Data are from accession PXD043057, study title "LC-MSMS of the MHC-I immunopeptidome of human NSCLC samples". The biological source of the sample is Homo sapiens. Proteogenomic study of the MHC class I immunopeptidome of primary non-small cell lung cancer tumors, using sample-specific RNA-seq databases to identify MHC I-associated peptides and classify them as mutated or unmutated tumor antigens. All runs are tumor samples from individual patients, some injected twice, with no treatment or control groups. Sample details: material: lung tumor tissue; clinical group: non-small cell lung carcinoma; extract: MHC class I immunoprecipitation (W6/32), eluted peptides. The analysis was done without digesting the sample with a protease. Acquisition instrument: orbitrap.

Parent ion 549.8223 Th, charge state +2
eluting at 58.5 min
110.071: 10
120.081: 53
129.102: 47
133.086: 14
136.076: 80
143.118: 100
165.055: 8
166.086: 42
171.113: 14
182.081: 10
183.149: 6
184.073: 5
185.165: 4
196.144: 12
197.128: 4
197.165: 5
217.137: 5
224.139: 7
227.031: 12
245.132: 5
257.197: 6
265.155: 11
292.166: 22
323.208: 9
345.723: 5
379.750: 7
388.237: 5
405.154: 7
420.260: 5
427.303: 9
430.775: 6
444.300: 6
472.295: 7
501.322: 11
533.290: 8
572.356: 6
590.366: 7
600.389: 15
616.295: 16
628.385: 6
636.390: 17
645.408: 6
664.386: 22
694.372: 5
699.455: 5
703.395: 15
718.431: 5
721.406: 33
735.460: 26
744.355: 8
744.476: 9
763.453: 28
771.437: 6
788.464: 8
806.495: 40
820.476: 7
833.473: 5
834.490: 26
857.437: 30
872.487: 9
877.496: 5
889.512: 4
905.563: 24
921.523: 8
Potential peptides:
1) GLYKKMIVF (prob. 99%)
PTMs: none; Molecular formula: C54H87N11O11S; Calculated monoisotopic mass: 1097.6307 Da; Share of listed intensity explained: 51%; Bond coverage: 5 of 8; From protein: Histone deacetylase 3 (HDAC3, O15379); Position in protein: 40-48; Protein's organism: Homo sapiens
Fragment matches:
ion	m/z
F immonium	120.08
Y immonium	136.08
a2	143.12
y1	166.09
b2	171.11
MI-CO internal	217.14
MI internal	245.13
KK internal	257.20
y2	265.16
YK internal	292.17
KKM internal	388.24
YKK internal	420.26
KMIV internal	472.30
KKMI internal	501.32
b5-H2O	572.36
b5	590.37
b6-H2O	703.40
b6	721.41
a7	806.50
b7	834.49